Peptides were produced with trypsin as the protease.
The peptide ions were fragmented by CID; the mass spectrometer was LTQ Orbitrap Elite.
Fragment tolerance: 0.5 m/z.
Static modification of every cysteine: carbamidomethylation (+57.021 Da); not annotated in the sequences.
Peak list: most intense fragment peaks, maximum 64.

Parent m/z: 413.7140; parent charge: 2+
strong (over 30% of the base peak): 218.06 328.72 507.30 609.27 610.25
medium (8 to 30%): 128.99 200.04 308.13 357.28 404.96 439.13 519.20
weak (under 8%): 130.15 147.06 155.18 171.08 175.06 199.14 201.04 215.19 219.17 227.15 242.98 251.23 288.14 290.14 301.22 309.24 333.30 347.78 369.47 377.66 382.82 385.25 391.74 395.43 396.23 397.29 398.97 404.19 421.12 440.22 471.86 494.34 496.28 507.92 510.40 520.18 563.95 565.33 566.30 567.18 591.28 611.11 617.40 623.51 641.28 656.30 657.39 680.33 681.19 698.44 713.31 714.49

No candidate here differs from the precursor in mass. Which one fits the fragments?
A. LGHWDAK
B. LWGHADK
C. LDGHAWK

A
Matched b and y fragment ions: 13 for A, 7 for B and 7 for C.

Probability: 99%
Labelled peaks: 147.06 is y1 | 218.06 is y2 | 519.20 is y4 | 656.30 is y5 | 328.72 is y5(2+) | 713.31 is y6 | 357.28 is y6(2+) | 308.13 is b3 | 494.34 is b4 | 609.27 is b5 | 680.33 is b6 | 128.99 is y1-H2O | 200.04 is y2-H2O | 591.28 is b5-H2O | 404.96 is precursor-H2O(2+) | 520.18 is y4 M+1 | 610.25 is b5 M+1 | 681.19 is b6 M+1 | 714.49 is y6 M+1